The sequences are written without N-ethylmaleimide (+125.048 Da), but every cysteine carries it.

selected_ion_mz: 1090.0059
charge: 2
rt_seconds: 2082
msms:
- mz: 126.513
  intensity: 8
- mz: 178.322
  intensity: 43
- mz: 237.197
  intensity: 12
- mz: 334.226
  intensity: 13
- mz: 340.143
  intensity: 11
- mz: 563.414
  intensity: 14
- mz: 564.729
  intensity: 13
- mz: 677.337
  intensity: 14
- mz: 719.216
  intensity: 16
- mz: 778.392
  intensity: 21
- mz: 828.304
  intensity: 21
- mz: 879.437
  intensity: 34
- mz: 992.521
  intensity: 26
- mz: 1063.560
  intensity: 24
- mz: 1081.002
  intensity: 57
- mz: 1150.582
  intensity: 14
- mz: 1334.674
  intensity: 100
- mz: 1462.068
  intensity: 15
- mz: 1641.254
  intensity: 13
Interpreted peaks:
m/z 677.337: y7
m/z 778.392: y8 +T
m/z 879.437: y9 +T
m/z 992.521: y10 +L
m/z 1063.560: y11 +A
m/z 1150.582: y12 +S
m/z 1334.674: y14 +PS
m/z 828.304: b8-NH3
m/z 1081.002: precursor-H2O 2+
Best match: QSQDASNNPSSALTTTTSSGPK
Probability correct: 90%
Other contenders: -
Chemical formula: C86H143N27O39; Theoretical neutral mass: 2178.0036 Da; Explained intensity: 66%; Bonds covered: 7 of 21; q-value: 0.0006; From protein: Cyclin-like domain-containing protein (FGENESH: predicted gene_1.3, A0A0K3C665); Residues: 285-306; Organism: Rhodotorula toruloides; Observed mass: 2177.997 Da; Residues whose order the peaks leave open: Q1-N8, P9-S10, T16-K22

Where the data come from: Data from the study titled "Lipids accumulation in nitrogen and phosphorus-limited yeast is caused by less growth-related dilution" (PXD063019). Species in the dataset: Yarrowia lipolytica and Rhodotorula toruloides. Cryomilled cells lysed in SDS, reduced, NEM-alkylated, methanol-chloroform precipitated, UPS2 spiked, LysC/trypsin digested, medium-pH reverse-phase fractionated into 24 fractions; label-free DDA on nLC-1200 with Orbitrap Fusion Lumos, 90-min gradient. Recorded for this sample: strain: IFO0880; material: cells; method: label-free data-dependent acquisition, Orbitrap Fusion Lumos. Protein cleavage by trypsin. Fragmentation used: HCD.